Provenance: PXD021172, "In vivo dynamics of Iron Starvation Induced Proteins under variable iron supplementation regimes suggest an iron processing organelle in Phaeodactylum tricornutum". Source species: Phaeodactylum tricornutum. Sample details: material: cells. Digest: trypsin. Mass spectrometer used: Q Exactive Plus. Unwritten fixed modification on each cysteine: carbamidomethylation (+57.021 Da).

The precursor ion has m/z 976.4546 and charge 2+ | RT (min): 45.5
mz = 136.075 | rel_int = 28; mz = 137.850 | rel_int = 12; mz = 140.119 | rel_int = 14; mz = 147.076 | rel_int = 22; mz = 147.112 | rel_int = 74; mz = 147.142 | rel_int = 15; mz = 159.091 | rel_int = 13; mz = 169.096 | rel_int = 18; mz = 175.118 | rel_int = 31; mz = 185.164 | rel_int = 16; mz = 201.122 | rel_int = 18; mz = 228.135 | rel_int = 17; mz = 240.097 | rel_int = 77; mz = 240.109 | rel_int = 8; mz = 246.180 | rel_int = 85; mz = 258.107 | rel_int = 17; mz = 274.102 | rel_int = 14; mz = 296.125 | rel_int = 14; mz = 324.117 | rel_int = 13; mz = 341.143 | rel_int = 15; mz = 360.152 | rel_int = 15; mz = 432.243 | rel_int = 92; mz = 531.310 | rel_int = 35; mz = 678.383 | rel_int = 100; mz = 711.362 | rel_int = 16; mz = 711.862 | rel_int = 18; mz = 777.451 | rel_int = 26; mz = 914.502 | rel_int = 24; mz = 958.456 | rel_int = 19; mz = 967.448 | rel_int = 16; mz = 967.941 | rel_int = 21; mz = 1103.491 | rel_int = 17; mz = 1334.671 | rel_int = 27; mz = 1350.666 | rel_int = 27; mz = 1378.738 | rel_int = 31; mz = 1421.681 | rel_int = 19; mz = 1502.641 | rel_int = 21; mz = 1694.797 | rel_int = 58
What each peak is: 147.112: y1 | 246.180: y2 | 432.243: y4 | 531.310: y5 | 678.383: y6 | 777.451: y7 | 914.502: y8 | 1334.671: y12 | 1421.681: y13 | 711.362: y13²⁺ | 1694.797: y16 | 258.107: b2 | 240.097: b2-H2O | 341.143: b3-H2O | 1502.641: b14-H2O | 967.448: precursor-H2O²⁺ | 967.941: precursor-NH3²⁺ | 274.102: internal-TGD | 711.862: y13²⁺ M+1
Shortlist:
#1 EQTGDSSGFEHVFVGEVK, 99%
Elemental formula: C85H126N22O31 | Precursor error: -0.7 ppm | Matched intensity: 68% | Bond coverage: 10 of 17 | From protein: EndoU domain-containing protein (PTTT1_LOCUS37023, A0A8J9T8U9) | Neutral mass: 1950.895 Da